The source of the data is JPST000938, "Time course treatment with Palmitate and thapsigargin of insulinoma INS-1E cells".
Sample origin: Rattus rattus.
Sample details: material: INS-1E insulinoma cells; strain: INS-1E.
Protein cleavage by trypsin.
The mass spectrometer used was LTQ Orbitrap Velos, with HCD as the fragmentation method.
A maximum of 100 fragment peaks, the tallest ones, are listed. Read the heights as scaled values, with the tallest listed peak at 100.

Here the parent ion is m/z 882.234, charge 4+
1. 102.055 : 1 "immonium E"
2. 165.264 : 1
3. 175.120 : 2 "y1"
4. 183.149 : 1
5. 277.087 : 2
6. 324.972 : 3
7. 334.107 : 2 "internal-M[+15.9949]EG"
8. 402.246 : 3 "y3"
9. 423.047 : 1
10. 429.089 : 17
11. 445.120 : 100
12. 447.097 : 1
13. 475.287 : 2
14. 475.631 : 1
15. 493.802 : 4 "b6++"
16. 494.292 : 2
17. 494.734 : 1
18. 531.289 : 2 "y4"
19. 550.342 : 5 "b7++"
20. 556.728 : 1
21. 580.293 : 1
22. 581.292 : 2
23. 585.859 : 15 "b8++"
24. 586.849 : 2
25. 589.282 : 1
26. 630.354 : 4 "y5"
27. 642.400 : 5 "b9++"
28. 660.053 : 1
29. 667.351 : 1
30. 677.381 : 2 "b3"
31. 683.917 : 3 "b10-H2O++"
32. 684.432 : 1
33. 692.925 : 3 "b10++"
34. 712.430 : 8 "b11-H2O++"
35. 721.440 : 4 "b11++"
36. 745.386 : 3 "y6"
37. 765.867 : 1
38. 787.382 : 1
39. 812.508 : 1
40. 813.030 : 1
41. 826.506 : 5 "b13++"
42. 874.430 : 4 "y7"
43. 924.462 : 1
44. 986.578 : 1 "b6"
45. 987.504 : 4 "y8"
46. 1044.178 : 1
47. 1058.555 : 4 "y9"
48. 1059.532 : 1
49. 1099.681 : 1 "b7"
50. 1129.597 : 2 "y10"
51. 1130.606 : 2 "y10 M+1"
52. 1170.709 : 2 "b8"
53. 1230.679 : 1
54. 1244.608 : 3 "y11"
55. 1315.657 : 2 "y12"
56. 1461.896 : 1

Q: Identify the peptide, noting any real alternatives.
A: [+304.2054]-TRDPVLLALTGPLLM[+15.9949]EGLADAALEDVENLR
Chance of being right: 0.99
Other candidates: none